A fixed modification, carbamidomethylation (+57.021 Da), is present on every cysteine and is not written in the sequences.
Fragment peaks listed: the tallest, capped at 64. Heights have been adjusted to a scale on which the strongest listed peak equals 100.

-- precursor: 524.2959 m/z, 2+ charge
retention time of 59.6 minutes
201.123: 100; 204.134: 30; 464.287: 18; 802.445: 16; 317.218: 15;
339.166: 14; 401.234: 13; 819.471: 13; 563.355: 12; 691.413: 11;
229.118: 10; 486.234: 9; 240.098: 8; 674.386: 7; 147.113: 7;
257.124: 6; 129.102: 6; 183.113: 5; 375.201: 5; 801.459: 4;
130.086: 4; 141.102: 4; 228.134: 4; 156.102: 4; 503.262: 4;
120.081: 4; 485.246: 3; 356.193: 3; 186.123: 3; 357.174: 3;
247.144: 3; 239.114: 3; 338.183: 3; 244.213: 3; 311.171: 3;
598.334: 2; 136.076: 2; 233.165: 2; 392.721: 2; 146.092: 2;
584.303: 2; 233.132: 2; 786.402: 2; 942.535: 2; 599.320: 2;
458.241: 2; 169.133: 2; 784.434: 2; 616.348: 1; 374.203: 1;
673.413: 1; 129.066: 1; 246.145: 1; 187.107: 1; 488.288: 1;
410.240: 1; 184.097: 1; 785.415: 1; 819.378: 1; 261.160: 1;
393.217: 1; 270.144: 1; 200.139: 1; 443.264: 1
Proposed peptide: DIQQVFIGK, probability 99%
Mass error: +1.1 ppm
Share of listed intensity explained: 76%
Bonds covered: 7 of 8
Protein: Myosin heavy chain (EHI_110180, C4LU72)
Organism: Entamoeba histolytica
Precursor neutral mass: 1046.577 Da
Annotation: 120.081: imm F, 129.102: y1-H2O, 130.086: y1-NH3, 147.113: y1, 186.123: y2-H2O, 187.107: y2-NH3, 200.139: internal QV-CO, 201.123: a2, 204.134: y2, 228.134: internal QV, 229.118: b2, 233.165: internal FI-CO, 247.144: internal VF, 257.124: internal QQ, 261.160: internal FI, 317.218: y3, 339.166: b3-H2O, 356.193: internal QQV, 357.174: b3, 375.201: internal QVF, 410.240: y7(2+), 464.287: y4, 488.288: internal QVFI, 503.262: internal QQVF, 563.355: y5, 584.303: b5, 674.386: y6-NH3, 691.413: y6, 802.445: y7-NH3, 819.471: y7

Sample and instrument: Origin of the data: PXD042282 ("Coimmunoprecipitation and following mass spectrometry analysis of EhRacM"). The sample comes from Entamoeba histolytica HM-1:IMSS. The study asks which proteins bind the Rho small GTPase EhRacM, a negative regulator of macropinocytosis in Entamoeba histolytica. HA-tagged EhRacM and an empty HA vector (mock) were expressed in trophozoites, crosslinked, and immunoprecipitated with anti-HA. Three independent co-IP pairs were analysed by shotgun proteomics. The sample: strain: HM-1:IMSS; material: trophozoites; genotype: empty vector (pEhEx-HA mock); treatment: DSP crosslinking; medium: BIS medium; extract: anti-HA co-immunoprecipitation eluate. Protease for the digest: trypsin. Which instrument? Orbitrap Fusion Lumos.